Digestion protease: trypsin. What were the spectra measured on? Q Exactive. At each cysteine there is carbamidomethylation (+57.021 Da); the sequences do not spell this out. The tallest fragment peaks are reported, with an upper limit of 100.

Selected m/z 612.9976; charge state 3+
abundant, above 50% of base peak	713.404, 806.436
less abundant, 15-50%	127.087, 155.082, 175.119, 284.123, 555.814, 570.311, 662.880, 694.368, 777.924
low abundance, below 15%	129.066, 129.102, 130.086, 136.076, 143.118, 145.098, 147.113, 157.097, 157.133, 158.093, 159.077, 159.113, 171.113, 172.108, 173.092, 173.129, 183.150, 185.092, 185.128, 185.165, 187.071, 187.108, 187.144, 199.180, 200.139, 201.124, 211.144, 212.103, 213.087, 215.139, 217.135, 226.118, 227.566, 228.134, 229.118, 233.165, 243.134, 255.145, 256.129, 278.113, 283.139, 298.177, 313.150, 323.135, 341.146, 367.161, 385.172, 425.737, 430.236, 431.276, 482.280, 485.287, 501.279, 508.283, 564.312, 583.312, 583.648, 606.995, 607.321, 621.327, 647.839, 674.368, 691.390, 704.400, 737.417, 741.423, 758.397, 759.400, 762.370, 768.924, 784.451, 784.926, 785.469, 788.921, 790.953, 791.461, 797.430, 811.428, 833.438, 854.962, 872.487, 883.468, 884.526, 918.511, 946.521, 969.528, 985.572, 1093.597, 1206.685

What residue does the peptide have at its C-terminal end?
Arginine [R].

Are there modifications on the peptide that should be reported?
No, nothing to report.

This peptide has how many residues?
The peptide has 17 residues.

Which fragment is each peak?
127.087 is int. GP-CO; 129.066 is b2; 155.082 is int. GP; 158.093 is y1-NH3; 159.077 is int. GE-CO; 175.119 is y1; 187.071 is int. GE; 187.144 is int. TL-CO; 212.103 is int. GPG; 215.139 is int. TL; 226.118 is b3; 255.145 is a4; 283.139 is b4; 284.123 is int. PGE; 341.146 is int. GPGE; 385.172 is int. PGET; 425.737 is y7++; 482.280 is y8++; 555.814 is y9++; 570.311 is y15+++; 606.995 is precursor-H2O+++; 607.321 is precursor-NH3+++; 662.880 is y11++; 694.368 is y6; 704.400 is y12-H2O++; 713.404 is y12++; 758.397 is b15++; 768.924 is y13-H2O++; 777.924 is y13++; 797.430 is y14-H2O++; 806.436 is y14++; 833.438 is y7-NH3; 854.962 is y15++; 883.468 is y16++; 946.521 is y8-NH3; 1093.597 is y9-NH3; 1206.685 is y10-NH3

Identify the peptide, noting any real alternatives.
  AGPGETTLFIRPGFAFR (prob. 0.99)